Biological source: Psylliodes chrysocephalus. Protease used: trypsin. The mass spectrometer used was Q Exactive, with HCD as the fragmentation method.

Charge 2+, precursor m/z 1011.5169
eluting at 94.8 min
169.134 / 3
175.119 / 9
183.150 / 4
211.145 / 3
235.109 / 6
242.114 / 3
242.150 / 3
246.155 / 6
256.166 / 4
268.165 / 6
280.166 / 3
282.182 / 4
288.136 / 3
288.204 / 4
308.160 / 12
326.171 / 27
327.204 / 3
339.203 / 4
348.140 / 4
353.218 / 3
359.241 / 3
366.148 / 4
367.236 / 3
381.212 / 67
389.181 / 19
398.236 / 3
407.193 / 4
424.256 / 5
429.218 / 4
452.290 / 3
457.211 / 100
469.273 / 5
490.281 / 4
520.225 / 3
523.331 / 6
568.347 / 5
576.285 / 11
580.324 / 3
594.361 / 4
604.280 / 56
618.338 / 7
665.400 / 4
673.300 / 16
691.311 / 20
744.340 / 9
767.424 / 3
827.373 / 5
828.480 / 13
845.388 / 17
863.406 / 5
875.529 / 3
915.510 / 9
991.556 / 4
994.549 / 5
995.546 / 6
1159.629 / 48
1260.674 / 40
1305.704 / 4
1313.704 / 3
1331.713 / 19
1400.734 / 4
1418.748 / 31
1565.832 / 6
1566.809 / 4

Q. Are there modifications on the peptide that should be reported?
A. Yes. Modification list: cyclisation to pyroglutamate on the N-terminus.

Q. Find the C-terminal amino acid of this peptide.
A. It is arginine (R).

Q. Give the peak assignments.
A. 175.119 y1, 183.150 int(PI-28), 211.145 int(PI), 235.109 int(FS), 242.150 int(IQ), 246.155 y2, 308.160 b3-18, 326.171 b3, 339.203 int(PIQ), 348.140 int(MFS-18), 359.241 y3, 366.148 int(MFS), 407.193 int(FSAT), 429.218 a4, 457.211 b4, 490.281 y4, 576.285 a5, 580.324 y10^2, 604.280 b5, 618.338 y5, 673.300 b6-18, 691.311 b6, 744.340 b7-18, 828.480 y7, 845.388 b8-18, 863.406 b8, 915.510 y8, 994.549 y9-18, 995.546 y9-17, 1159.629 y10, 1260.674 y11, 1313.704 y12-18, 1331.713 y12, 1400.734 y13-18, 1418.748 y13, 1565.832 y14

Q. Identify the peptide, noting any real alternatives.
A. (-17.03)-QTLMFSATFPSPIQMLAR (confidence 0.99)

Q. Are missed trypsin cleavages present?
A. Count: 0.

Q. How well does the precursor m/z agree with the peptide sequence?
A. Expected m/z 1011.5130; deviation +3.9 ppm.

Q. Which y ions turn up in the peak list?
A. y1, y2, y3, y4, y5, y7, y8, y10, y11, y12, y13 and y14.

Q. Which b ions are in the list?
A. b3, b4, b5, b6 and b8.